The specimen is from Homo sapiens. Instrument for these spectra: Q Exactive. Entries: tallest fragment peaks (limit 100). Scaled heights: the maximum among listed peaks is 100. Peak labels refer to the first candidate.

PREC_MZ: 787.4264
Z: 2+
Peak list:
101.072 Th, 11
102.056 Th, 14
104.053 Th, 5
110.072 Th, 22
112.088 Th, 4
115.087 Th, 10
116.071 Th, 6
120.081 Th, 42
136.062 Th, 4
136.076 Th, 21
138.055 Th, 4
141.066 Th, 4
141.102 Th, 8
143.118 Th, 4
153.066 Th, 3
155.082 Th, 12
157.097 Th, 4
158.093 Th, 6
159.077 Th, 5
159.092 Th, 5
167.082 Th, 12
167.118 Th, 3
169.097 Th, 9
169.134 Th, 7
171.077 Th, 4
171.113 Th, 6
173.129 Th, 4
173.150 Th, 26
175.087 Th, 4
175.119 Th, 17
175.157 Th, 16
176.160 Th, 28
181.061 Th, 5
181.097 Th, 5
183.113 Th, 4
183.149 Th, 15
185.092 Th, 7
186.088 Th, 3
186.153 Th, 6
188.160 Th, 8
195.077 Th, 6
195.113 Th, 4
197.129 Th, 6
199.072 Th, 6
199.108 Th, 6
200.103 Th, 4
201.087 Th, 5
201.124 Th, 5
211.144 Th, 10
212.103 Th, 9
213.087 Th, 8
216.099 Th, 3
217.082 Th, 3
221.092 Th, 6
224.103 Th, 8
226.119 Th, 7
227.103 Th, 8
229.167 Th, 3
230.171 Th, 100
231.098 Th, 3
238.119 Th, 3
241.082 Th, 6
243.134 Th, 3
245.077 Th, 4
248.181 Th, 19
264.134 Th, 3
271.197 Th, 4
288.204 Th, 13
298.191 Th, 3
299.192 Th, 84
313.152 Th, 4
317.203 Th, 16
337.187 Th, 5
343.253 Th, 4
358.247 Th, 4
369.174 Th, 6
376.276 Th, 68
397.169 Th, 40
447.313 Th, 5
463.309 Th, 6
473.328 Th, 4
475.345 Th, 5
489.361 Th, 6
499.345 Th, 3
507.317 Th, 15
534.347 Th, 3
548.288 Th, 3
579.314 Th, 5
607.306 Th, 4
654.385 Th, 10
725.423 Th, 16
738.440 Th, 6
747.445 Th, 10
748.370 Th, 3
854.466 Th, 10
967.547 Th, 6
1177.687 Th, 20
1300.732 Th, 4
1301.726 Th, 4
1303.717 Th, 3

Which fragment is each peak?
ion	m/z
imm. E	102.056
imm. M	104.053
imm. F	120.081
whole tag	230.171
a(1)	369.174
y(1)	376.276
b(1)	397.169
y(2)	507.317
a(3)	579.314
b(3)	607.306
y(3)	654.385
y(4)	725.423
precursor-H3PO4 2+	738.440
y(5)	854.466
y(6)	967.547
y(8)	1177.687

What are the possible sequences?
(tmt)-S(ph)PIIEAFMK(tmt) [very high]

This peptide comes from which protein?
SMC5-SMC6 complex localization factor protein 2 (SLF2, Q8IX21), residues 109 to 117.